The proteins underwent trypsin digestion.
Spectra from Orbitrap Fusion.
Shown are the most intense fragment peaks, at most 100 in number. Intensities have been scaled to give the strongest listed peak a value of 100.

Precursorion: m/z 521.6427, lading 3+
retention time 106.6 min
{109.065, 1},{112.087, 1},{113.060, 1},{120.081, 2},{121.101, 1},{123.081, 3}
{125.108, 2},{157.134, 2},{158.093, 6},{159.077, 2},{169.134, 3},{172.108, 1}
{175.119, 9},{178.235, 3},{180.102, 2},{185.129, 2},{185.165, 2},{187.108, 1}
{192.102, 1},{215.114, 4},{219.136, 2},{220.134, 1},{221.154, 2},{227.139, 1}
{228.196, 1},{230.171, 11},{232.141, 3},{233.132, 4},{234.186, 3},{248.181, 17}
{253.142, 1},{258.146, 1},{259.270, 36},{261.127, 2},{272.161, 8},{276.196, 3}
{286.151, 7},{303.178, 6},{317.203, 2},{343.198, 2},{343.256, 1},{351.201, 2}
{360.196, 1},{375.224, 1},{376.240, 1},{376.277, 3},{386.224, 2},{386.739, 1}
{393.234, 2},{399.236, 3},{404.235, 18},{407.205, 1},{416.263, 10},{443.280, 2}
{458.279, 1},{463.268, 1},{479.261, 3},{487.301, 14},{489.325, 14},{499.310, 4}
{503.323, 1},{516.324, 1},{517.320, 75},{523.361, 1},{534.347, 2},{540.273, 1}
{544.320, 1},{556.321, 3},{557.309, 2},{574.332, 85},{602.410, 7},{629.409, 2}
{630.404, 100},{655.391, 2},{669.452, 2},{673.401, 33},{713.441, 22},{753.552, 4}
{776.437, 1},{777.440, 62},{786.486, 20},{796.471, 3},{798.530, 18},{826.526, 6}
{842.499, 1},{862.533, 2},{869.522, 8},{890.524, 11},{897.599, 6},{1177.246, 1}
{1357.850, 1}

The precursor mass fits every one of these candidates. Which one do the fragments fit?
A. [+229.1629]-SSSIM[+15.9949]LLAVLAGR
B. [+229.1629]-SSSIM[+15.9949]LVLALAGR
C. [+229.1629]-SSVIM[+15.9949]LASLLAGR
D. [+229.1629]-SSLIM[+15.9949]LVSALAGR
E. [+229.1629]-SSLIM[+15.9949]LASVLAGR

Answer: D

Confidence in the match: very strong, 99%
Peaks accounted for:
y1	175.119
y2	232.141
y3	303.178
y4	416.263
y5	487.301
y6	574.332
y7	673.401
y8	786.486
b1	317.203
b2	404.235
b3	517.320
b4	630.404
b5	777.440
b6	890.524
y1-NH3	158.093
y2-NH3	215.114
y3-NH3	286.151
y4-NH3	399.236
y6-H2O	556.321
y6-NH3	557.309
y7-H2O	655.391
y9-CH4SO	869.522
b2-H2O	386.224
b3-H2O	499.310
b5-CH4SO	713.441
b6-CH4SO	826.526
a2	376.240
a3	489.325
a4	602.410
a6	862.533
AL-CO internal	157.134
SA internal	159.077
AL internal	185.129
VS internal	187.108
IM[+15.9949]-CO internal	233.132
VSA internal	258.146
IM[+15.9949] internal	261.127
SAL internal	272.161
SALA internal	343.198
M[+15.9949]LV internal	360.196
R-NH3 immonium	112.087
whole tag	230.171